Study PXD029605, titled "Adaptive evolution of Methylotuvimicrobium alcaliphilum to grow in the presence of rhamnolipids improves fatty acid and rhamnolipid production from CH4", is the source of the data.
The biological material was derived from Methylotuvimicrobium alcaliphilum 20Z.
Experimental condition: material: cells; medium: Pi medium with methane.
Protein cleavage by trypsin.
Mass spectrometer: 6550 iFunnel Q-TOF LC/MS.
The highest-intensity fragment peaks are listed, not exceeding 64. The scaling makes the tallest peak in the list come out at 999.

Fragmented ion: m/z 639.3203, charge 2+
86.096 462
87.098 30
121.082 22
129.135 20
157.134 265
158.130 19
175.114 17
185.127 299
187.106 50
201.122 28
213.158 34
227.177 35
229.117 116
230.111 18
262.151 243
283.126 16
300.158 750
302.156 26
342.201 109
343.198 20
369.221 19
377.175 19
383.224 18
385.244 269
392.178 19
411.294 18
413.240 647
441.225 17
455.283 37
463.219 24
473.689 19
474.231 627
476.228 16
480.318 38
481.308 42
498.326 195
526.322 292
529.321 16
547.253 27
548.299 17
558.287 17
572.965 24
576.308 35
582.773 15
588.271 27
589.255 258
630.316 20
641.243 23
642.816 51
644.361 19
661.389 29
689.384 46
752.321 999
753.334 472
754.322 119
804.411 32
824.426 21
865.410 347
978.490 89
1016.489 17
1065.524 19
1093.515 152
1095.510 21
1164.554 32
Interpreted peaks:
* 262.15 = y2
* 377.18 = y3
* 474.23 = y4
* 589.26 = y5
* 752.32 = y6
* 865.41 = y7
* 978.49 = y8
* 1093.52 = y9
* 547.25 = y9++
* 1164.55 = y10
* 582.77 = y10++
* 185.13 = b2
* 300.16 = b3
* 413.24 = b4
* 526.32 = b5
* 689.38 = b6
* 804.41 = b7
* 1016.49 = b9
* 157.13 = a2
* 385.24 = a4
* 498.33 = a5
* 661.39 = a6
* 630.32 = p-H2O++
* 201.12 = internal DL-CO
* 227.18 = internal LI
* 229.12 = internal DL
* 342.20 = internal DLI
* 392.18 = internal IYD
* 86.10 = immonium L/I
* 87.10 = immonium L/I isotope
ID: LADLIYDPDSR
P(correct): 0.99
Runners-up: none
Modifications: none | Precursor error: -3.0 ppm | Share of listed intensity explained: 83% | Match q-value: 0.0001 | Observed mass: 1276.626 Da | Order not shown by the fragments: S10-R11